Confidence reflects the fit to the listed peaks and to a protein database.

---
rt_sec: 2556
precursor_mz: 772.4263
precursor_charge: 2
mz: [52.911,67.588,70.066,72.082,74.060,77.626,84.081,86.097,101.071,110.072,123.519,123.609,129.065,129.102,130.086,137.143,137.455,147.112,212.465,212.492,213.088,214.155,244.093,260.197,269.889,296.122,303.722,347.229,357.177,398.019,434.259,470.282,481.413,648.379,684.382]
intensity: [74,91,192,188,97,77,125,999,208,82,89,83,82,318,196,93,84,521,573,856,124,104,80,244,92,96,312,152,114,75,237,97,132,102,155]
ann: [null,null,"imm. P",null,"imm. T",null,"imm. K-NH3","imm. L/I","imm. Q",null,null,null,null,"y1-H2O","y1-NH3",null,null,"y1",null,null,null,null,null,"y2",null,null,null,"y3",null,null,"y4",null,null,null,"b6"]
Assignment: RQAITNPDTISSIK, 0.90
Modified residues: none
Formula: C65H114N20O23
Theoretical neutral mass: 1542.8366 Da
Precursor mass error: +1.0 ppm
Cleavages seen: 5 of 13
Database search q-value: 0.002
Protein: Chaperone protein DnaK (dnaK, A0ABN9YJH5)
Residues: 55-68
Organism: Fructobacillus tropaeoli
Neutral mass: 1542.838 Da

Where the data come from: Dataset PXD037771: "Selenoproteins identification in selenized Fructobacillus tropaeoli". The origin of the sample is Fructobacillus tropaeoli. Experimental condition: strain: CRL 2034; material: cell-free extract; medium: MRSf; time: 24 h growth; extract: size-exclusion chromatography selenium peak fraction, trypsin digest. Protease: trypsin. The peptide ions were fragmented by HCD; the mass spectrometer was Q Exactive HF.